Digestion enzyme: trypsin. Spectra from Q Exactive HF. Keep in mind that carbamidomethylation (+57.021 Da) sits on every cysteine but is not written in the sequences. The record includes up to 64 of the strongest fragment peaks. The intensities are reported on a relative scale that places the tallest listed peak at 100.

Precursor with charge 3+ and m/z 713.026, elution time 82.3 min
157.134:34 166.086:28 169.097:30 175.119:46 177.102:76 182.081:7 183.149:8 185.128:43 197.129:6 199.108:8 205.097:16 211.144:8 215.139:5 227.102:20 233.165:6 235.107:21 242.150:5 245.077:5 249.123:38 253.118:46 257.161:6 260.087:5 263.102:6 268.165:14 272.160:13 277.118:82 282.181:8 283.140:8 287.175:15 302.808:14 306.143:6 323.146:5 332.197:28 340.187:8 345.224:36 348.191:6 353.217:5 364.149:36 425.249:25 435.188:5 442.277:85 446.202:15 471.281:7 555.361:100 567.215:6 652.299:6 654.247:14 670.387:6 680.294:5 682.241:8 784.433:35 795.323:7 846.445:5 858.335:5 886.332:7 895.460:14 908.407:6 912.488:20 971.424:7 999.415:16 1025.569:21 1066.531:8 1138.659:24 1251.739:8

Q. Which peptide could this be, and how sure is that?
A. GFDDEANHLLLQNDLPAVR
ID confidence: near certain

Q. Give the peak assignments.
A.
169.097,int. PA
175.119,y(1)
177.102,a(2)
183.149,int. LP-CO
205.097,b(2)
211.144,int. LP
235.107,int. FD-CO
242.150,int. LQ
245.077,int. DE
257.161,y(2)-NH3
263.102,int. FD
268.165,int. PAV
282.181,int. LPA
323.146,int. ANH
345.224,y(3)
425.249,y(4)-NH3
442.277,y(4)
555.361,y(5)
670.387,y(6)
784.433,y(7)
858.335,a(8)
886.332,b(8)
895.460,y(8)-NH3
912.488,y(8)
971.424,a(9)
999.415,b(9)
1025.569,y(9)
1138.659,y(10)
1251.739,y(11)

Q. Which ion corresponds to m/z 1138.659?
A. m/z 1138.659: y(10), the last 10 residues (LLQNDLPAVR), charge 1+.

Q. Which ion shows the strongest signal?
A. Peak m/z 555.361 -> y(5): the last 5 residues (LPAVR), charge 1+.